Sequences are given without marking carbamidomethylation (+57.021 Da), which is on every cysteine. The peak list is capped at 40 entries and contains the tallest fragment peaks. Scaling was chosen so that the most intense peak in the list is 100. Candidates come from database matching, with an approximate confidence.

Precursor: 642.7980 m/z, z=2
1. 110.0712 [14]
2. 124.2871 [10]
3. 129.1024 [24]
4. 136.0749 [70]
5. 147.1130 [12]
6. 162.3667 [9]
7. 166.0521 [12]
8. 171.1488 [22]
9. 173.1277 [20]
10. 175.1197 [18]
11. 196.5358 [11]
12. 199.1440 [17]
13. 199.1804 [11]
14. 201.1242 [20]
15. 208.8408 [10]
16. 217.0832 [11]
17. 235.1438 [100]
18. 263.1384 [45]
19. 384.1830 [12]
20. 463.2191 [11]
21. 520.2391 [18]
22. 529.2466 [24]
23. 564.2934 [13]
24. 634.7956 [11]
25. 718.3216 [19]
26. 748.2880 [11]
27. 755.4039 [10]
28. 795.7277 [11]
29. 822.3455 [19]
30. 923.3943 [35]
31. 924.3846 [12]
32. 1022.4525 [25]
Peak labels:
147.1130,y1
463.2191,y4
520.2391,y5
822.3455,y8
923.3943,y9
1022.4525,y10
263.1384,b2
129.1024,y1-H2O
748.2880,y7-NH3
235.1438,a2
171.1488,internal VV-CO
173.1277,internal VT-CO
199.1440,internal VV
201.1242,internal VT
136.0749,Y immonium
Matches:
* YVVTGNMGSNDK (99%)
Modified residues: none; Explained intensity: 67%; Bond coverage: 6 of 11; From protein: Desmoglein-1 (DSG1, Q02413); Protein positions: 392-403; Neutral mass: 1283.581 Da; Termini: one end was not made by the enzyme; Order not fixed by the main ion series: Y1-V2, G5-M7, S9-D11

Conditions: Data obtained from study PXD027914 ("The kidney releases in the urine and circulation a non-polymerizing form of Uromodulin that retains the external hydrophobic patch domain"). The sample was obtained from Homo sapiens. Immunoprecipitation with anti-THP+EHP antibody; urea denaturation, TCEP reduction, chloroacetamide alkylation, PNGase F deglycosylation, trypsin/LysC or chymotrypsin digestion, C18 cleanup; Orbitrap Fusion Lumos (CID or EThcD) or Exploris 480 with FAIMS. Sample conditions: material: urine; method: Orbitrap Exploris 480, FAIMS 3 compensation voltages, 180 min gradient. Peptides were produced with trypsin as the protease. Peptides were fragmented with HCD.